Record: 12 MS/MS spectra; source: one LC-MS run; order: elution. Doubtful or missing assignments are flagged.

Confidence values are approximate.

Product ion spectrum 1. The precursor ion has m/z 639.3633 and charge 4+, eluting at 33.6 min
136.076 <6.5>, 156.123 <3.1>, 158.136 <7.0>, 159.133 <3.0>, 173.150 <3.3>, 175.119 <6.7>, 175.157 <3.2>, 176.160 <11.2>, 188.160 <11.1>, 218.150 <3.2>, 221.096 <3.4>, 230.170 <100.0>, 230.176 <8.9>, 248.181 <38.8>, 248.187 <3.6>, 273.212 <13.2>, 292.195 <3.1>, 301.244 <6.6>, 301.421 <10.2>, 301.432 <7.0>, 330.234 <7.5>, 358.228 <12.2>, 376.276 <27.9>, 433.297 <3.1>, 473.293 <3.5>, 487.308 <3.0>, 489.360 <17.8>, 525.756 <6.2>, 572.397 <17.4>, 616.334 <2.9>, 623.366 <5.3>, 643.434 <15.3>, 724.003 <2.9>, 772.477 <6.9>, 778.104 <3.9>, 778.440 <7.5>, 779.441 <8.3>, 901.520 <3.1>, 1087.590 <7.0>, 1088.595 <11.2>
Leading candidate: [TMT6plex]-QK[TMT6plex]EEEEK[TMT6plex]EEAM[Oxidation]LK[TMT6plex] selected as M+1
Match confidence: 0.75
Not ruled out: -
What each peak is:
| m/z | ion |
|---|---|
| 230.17 | whole tag |
| 330.23 | a1 |
| 358.23 | b1 |
| 376.28 | y1 |
| 489.36 | y2 |
| 572.40 | y3-CH4SO |
| 616.33 | b6++ |
| 643.43 | y4-CH4SO |
| 772.48 | y5-CH4SO |
| 901.52 | y6-CH4SO |

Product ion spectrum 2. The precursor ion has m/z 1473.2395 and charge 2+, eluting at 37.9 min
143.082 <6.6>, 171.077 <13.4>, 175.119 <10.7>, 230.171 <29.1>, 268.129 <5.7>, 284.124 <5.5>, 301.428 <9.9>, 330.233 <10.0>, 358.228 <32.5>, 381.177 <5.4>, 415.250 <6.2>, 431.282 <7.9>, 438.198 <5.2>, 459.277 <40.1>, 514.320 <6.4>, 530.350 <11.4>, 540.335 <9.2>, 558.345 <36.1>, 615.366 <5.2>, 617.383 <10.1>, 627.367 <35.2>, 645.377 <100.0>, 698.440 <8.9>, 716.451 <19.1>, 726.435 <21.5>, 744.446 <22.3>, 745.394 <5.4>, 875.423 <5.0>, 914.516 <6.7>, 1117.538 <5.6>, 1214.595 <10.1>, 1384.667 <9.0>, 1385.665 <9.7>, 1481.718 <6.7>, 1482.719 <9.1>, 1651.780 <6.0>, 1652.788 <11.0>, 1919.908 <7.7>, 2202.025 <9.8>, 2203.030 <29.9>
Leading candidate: [TMT6plex]-QTVSVP[Oxidation]GPP[Oxidation]GP[Oxidation]P[Oxidation]GPP[Oxidation]GPP[Oxidation]GAMGASAGQVR
Match confidence: 0.15
Not ruled out: [TMT6plex]-QTVSVP[Oxidation]GP[Oxidation]P[Oxidation]GPP[Oxidation]GPP[Oxidation]GPP[Oxidation]GAMGASAGQVR (prob. 0.15)
The fragments leave the site open.
What each peak is for the leading candidate:
| m/z | ion |
|---|---|
| 143.08 | internal-P[Oxidation]G-CO |
| 171.08 | internal-P[Oxidation]G |
| 175.12 | y1 |
| 230.17 | whole tag |
| 268.13 | internal-P[Oxidation]GP |
| 284.12 | internal-P[Oxidation]GP[Oxidation] |
| 330.23 | a1 |
| 358.23 | b1 |
| 381.18 | internal-P[Oxidation]GPP[Oxidation] |
| 431.28 | a2 |
| 438.20 | internal-P[Oxidation]GPP[Oxidation]G |
| 459.28 | b2 |
| 530.35 | a3 |
| 540.34 | b3-H2O |
| 558.35 | b3 |
| 617.38 | a4 |
| 627.37 | b4-H2O |
| 645.38 | b4 |
| 716.45 | a5 |
| 726.44 | b5-H2O |
| 744.45 | b5 |
| 745.39 | y8 |
| 914.52 | b7 |
| 1117.54 | y12 |
| 1214.60 | y13 |
| 1384.67 | y15 |
| 1385.67 | y15 isotope |
| 1481.72 | y16 |
| 1482.72 | y16 isotope |
| 1651.78 | y18 |
| 1652.79 | y18 isotope |
| 2202.03 | y24 |

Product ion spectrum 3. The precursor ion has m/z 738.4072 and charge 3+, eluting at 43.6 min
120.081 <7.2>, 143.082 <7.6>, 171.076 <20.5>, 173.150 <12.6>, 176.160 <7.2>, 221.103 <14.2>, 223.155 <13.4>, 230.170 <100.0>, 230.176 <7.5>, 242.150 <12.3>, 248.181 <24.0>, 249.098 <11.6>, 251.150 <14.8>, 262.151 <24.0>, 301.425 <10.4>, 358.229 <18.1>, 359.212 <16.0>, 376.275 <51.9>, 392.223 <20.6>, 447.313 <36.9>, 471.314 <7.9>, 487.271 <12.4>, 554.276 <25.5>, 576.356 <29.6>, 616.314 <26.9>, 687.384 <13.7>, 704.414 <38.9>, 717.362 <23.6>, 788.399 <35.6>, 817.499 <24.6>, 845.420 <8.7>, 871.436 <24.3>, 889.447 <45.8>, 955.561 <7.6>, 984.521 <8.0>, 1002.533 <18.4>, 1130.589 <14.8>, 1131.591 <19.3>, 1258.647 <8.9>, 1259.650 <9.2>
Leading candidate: [TMT6plex]-EQETATLQQHLQEAK[TMT6plex] selected as M+1
Match confidence: 0.99
Not ruled out: -
Calculated mass: 2211.1901 Da | From protein: Centrosome-associated protein CEP250 (Cep250, Q60952)
What each peak is:
| m/z | ion |
|---|---|
| 223.16 | internal-HL-CO |
| 230.17 | whole tag |
| 242.15 | internal-LQ |
| 251.15 | internal-HL |
| 359.21 | b1 |
| 376.28 | y1 |
| 447.31 | y2 |
| 487.27 | b2 |
| 576.36 | y3 |
| 616.31 | b3 |
| 687.38 | y4-NH3 |
| 704.41 | y4 |
| 717.36 | b4 |
| 788.40 | b5 |
| 817.50 | y5 |
| 871.44 | b6-H2O |
| 889.45 | b6 |
| 984.52 | b7-H2O |
| 1002.53 | b7 |
| 1130.59 | b8 |
| 1131.59 | b8 isotope |
| 1258.65 | b9 |
| 1259.65 | b9 isotope |

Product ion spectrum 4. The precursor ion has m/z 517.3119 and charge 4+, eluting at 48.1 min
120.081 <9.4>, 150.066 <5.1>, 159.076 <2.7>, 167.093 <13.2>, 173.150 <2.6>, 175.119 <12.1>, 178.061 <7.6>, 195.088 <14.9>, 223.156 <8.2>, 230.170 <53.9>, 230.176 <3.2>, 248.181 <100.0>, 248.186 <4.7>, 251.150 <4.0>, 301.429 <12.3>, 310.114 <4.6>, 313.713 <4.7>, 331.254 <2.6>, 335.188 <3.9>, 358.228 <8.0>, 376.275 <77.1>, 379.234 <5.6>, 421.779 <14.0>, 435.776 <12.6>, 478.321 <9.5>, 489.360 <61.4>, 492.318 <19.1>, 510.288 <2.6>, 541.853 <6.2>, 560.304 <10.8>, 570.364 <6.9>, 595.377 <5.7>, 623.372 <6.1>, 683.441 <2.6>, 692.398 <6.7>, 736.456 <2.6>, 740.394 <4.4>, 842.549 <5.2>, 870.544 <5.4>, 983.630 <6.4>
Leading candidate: [TMT6plex]-QLGGNYK[TMT6plex]YGHIK[TMT6plex] selected as M+1
Match confidence: 0.80
Not ruled out: -
What each peak is:
| m/z | ion |
|---|---|
| 230.17 | whole tag |
| 313.71 | y3++ |
| 358.23 | b1 |
| 376.28 | y1 |
| 489.36 | y2 |
| 683.44 | y4 |
| 692.40 | internal-GNYK[TMT6plex] |

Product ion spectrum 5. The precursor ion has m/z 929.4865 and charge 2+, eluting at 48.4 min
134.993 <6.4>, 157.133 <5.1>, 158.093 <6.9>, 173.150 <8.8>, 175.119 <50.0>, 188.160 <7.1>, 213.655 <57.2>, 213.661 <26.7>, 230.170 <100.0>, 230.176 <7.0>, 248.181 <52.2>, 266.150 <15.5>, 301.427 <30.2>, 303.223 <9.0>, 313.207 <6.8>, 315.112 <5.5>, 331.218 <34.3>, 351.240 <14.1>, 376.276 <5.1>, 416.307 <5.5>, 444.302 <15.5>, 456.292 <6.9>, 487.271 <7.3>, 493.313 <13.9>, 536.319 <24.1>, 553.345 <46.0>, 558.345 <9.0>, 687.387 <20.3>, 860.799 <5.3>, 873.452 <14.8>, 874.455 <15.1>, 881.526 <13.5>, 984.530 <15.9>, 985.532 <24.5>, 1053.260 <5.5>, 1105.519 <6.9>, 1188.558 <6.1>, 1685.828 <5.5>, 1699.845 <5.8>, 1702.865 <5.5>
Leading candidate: [TMT6plex]-TLNEADC[Carbamidomethyl]ATVPPAIR selected as M+1
Match confidence: 0.90
Not ruled out: -
Calculated mass: 1855.9665 Da | From protein: Succinate dehydrogenase [ubiquinone] flavoprotein subunit, mitochondrial (Sdha, Q8K2B3)
What each peak is:
| m/z | ion |
|---|---|
| 158.09 | y1-NH3 |
| 175.12 | y1 |
| 230.17 | whole tag |
| 266.15 | internal-PPA |
| 303.22 | a1 |
| 331.22 | b1 |
| 416.31 | a2 |
| 444.30 | b2 |
| 456.29 | y4 |
| 536.32 | y5-NH3 |
| 553.35 | y5 |
| 558.35 | b3 |
| 687.39 | b4 |
| 873.45 | b6 |
| 874.46 | b6 isotope |
| 984.53 | y9 |
| 985.53 | y9 isotope |

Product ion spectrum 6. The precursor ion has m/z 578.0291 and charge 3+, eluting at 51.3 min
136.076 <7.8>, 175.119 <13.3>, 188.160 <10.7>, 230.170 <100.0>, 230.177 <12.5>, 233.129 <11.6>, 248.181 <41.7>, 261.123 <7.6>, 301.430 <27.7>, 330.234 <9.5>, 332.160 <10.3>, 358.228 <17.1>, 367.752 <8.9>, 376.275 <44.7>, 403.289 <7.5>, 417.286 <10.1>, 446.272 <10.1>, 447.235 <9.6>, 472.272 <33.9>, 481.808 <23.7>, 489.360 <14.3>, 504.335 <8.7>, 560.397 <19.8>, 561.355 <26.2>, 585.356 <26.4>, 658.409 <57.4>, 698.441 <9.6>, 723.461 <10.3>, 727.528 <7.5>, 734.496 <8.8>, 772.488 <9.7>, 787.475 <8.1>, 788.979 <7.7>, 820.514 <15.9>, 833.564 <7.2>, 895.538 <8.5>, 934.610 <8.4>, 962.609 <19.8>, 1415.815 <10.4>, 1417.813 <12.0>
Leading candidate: [TMT6plex]-QNLLGRPYALK[TMT6plex] selected as M+1
Match confidence: 0.99
Not ruled out: -
Calculated mass: 1730.0609 Da | From protein: Lysosomal-trafficking regulator (Lyst, P97412)
What each peak is:
| m/z | ion |
|---|---|
| 136.08 | Imm-Y |
| 230.17 | whole tag |
| 330.23 | a1 |
| 332.16 | internal-PYA |
| 358.23 | b1 |
| 376.28 | y1 |
| 472.27 | b2 |
| 489.36 | y2 |
| 560.40 | y3 |
| 585.36 | b3 |
| 698.44 | b4 |
| 723.46 | y4 |
| 820.51 | y5 |

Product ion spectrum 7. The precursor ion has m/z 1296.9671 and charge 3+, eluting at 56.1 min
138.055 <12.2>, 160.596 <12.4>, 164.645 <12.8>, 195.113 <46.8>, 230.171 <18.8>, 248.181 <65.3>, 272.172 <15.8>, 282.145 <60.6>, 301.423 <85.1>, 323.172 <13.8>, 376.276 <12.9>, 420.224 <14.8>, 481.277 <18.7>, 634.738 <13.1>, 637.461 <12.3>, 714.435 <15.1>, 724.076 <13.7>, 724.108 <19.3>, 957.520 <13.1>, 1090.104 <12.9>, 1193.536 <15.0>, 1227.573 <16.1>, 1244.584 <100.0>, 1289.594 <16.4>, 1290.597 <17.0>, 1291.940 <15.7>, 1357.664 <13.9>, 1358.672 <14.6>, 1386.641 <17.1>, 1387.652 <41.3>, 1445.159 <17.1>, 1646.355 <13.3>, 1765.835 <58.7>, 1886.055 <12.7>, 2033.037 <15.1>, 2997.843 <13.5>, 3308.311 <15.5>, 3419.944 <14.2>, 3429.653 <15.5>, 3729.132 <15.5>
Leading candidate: [TMT6plex]-SLSM[Oxidation]PDTSEDIPPPPQSVPPSPPPPSPTTYN[Deamidated]C[Carbamidomethyl]PR
Match confidence: 0.25
Not ruled out: [TMT6plex]-SLSMP[Oxidation]DTSEDIPPPPQSVPPSPPPPSPTTYN[Deamidated]C[Carbamidomethyl]PR (prob. 0.05)
The fragments leave the site open.
What each peak is for the leading candidate:
| m/z | ion |
|---|---|
| 230.17 | whole tag |
| 272.17 | y2 |
| 1193.54 | b9 |
| 1290.60 | y11 |
| 1387.65 | y12 |
| 1765.84 | y16 |

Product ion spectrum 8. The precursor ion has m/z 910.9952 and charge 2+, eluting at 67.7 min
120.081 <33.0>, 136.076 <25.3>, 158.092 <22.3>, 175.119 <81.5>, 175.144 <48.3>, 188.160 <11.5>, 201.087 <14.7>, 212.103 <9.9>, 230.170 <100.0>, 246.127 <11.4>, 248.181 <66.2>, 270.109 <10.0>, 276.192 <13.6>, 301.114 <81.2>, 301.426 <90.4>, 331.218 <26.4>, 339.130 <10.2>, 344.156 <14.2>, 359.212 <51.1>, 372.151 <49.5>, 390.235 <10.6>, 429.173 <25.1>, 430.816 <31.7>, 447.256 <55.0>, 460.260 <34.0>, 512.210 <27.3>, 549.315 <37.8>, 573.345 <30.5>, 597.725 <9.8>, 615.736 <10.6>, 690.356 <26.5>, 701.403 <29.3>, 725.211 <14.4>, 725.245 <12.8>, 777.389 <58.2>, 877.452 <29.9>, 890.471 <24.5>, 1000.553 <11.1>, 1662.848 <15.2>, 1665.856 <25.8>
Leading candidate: [TMT6plex]-ETLQLEGAAEAGFVR selected as M+1
Match confidence: 0.99
Not ruled out: -
Calculated mass: 1818.9679 Da | From protein: DNA mismatch repair protein Msh2 (Msh2, P43247)
What each peak is:
| m/z | ion |
|---|---|
| 120.08 | Imm-F |
| 158.09 | y1-NH3 |
| 175.12 | y1 |
| 230.17 | whole tag |
| 331.22 | a1 |
| 359.21 | b1 |
| 460.26 | b2 |
| 549.32 | y5 |
| 573.35 | b3 |
| 701.40 | b4 |
| 877.45 | y9 |
| 1000.55 | b7 |

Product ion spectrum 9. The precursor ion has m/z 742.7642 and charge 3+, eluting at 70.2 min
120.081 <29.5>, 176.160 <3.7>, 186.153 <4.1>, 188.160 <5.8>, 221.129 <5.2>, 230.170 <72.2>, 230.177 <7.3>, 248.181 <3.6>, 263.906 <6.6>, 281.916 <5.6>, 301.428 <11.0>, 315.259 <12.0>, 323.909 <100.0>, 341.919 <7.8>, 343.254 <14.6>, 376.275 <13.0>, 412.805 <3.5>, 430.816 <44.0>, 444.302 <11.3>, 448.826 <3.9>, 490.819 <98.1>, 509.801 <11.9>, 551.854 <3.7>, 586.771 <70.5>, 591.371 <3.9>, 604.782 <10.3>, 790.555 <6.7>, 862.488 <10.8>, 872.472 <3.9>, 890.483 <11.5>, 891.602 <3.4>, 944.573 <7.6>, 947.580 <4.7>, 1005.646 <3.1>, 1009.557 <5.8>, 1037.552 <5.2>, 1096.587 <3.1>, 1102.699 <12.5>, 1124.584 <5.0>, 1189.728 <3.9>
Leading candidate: [TMT6plex]-LTFD[Dehydrated]TTFSPNTGK[TMT6plex]K[TMT6plex]
Match confidence: 0.80
Not ruled out: [TMT6plex]-LTFDTT[Dehydrated]FSPNTGK[TMT6plex]K[TMT6plex] (prob. 0.05); [TMT6plex]-LTFDT[Dehydrated]TFSPNTGK[TMT6plex]K[TMT6plex] (prob. 0.05)
The fragments leave the site open.
From protein: Non-selective voltage-gated ion channel VDAC2 (Vdac2, Q60930)
What each peak is for the leading candidate:
| m/z | ion |
|---|---|
| 120.08 | Imm-F |
| 230.17 | whole tag |
| 315.26 | a1 |
| 343.25 | b1 |
| 376.28 | y1 |
| 444.30 | b2 |
| 551.85 | y6++ |
| 591.37 | b3 |
| 790.56 | y3 |
| 862.49 | a6 |
| 872.47 | b6-H2O |
| 890.48 | b6 |
| 891.60 | y4 |
| 1005.65 | y5 |
| 1009.56 | a7 |
| 1037.55 | b7 |
| 1096.59 | a8 |
| 1102.70 | y6 |
| 1124.58 | b8 |
| 1189.73 | y7 |

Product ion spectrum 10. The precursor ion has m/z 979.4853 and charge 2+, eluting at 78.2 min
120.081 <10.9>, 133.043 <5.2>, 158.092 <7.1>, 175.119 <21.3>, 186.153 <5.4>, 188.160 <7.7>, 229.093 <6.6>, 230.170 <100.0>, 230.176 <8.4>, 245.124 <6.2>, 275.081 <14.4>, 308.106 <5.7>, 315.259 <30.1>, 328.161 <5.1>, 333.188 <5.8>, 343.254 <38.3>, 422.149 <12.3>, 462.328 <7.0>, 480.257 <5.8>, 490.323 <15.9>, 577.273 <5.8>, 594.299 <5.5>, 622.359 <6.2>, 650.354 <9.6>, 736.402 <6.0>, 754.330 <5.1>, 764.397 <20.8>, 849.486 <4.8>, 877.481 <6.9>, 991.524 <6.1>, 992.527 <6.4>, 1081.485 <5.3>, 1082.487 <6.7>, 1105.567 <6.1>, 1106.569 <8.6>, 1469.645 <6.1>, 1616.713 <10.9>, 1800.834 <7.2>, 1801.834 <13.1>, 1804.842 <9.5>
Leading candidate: [TMT6plex]-LFC[Carbamidomethyl]NINNVC[Carbamidomethyl]NFASR
Match confidence: 0.99
Not ruled out: -
Calculated mass: 1956.9501 Da
What each peak is:
| m/z | ion |
|---|---|
| 120.08 | Imm-F |
| 133.04 | Imm-C(cam) |
| 158.09 | y1-NH3 |
| 175.12 | y1 |
| 229.09 | internal-NN |
| 230.17 | whole tag |
| 245.12 | y2-NH3 |
| 275.08 | internal-C[Carbamidomethyl]N |
| 308.11 | internal-FC[Carbamidomethyl] |
| 315.26 | a1 |
| 328.16 | internal-NNV |
| 333.19 | y3 |
| 343.25 | b1 |
| 422.15 | internal-FC[Carbamidomethyl]N |
| 462.33 | a2 |
| 480.26 | y4 |
| 490.32 | b2 |
| 577.27 | y5-NH3 |
| 594.30 | y5 |
| 622.36 | a3 |
| 650.35 | b3 |
| 736.40 | a4 |
| 754.33 | y6 |
| 764.40 | b4 |
| 849.49 | a5 |
| 877.48 | b5 |
| 991.52 | b6 |
| 992.53 | b6 isotope |
| 1081.49 | y9 |
| 1082.49 | y9 isotope |
| 1105.57 | b7 |

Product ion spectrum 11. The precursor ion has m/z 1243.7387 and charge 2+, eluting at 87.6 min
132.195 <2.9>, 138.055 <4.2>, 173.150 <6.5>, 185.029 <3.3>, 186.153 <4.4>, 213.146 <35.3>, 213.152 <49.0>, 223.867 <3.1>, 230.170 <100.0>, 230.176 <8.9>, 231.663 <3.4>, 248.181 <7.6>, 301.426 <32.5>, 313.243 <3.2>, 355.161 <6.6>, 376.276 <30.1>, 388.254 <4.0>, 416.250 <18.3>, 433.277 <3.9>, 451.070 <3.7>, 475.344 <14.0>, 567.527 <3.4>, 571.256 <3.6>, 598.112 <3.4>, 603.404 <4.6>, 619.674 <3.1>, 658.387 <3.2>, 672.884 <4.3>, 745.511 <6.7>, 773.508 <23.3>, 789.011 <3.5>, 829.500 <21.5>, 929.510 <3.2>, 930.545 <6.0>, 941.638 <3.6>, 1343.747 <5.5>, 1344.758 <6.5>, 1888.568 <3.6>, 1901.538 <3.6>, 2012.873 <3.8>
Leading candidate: [TMT6plex]-WK[TMT6plex]PVGMADLVTPEQVK[TMT6plex] selected as M+1
Match confidence: 0.99
Not ruled out: -
Calculated mass: 2484.4383 Da | From protein: Auxilin (Dnajc6, Q80TZ3)
What each peak is:
| m/z | ion |
|---|---|
| 230.17 | whole tag |
| 355.16 | internal-PEQ |
| 376.28 | y1 |
| 388.25 | a1 |
| 416.25 | b1 |
| 475.34 | y2 |
| 571.26 | internal-PVGMAD |
| 603.40 | y3 |
| 745.51 | a2 |
| 773.51 | b2 |
| 829.50 | y5 |
| 930.55 | y6 |
| 1343.75 | b8 |
| 1344.76 | b8 isotope |

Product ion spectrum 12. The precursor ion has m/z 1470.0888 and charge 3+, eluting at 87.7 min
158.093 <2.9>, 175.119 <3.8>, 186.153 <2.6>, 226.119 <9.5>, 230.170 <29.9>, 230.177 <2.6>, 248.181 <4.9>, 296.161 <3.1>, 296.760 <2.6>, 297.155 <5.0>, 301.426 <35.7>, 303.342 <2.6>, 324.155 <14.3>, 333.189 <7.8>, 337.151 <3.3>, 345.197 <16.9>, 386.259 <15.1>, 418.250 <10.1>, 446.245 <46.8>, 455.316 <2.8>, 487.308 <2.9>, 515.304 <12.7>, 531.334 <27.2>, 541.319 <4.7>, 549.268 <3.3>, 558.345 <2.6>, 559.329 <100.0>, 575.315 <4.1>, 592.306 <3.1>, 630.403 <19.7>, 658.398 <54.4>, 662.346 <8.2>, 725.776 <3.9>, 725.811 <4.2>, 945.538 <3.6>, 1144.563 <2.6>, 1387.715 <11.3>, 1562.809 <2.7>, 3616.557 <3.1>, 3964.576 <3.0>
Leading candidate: [TMT6plex]-DTLVPPEPQAFGTPK[TMT6plex]PQEAEQGEDANQEAVLSLEASR selected as M+1
Match confidence: 0.85
Not ruled out: -
Calculated mass: 4406.2283 Da | From protein: Nuclear protein MDM1 (Mdm1, Q9D067)
What each peak is:
| m/z | ion |
|---|---|
| 158.09 | y1-NH3 |
| 175.12 | y1 |
| 226.12 | internal-PQ |
| 230.17 | whole tag |
| 297.16 | internal-PQA |
| 324.16 | internal-PPE |
| 333.19 | y3 |
| 345.20 | b1 |
| 418.25 | a2 |
| 446.25 | b2 |
| 455.32 | internal-PK[TMT6plex] |
| 531.33 | a3 |
| 541.32 | b3-H2O |
| 549.27 | internal-PPEPQ |
| 559.33 | b3 |
| 575.32 | y5 |
| 630.40 | a4 |
| 658.40 | b4 |
| 662.35 | y6 |
| 945.54 | y9 |
| 1387.72 | y13 |

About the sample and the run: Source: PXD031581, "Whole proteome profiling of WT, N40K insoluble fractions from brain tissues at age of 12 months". The sample was obtained from Mus musculus. Insoluble proteome of hippocampus from 12-month-old wild-type and N40K transgenic mice (splicing-related Alzheimer's disease model) was profiled to find protein changes in insoluble fractions. Samples were TMT-multiplexed and fractionated by basic pH reverse-phase chromatography before LC-MS/MS. Recorded for this sample: run type: fraction series; material: hippocampus; time: 12 months of age; extract: RIPA-insoluble fraction (8 M urea, 2% SDS); tmt mix: wild type and N40K transgenic; fraction: 32. The peptides result from digestion with trypsin. How were the spectra acquired? On Q Exactive HF, using HCD.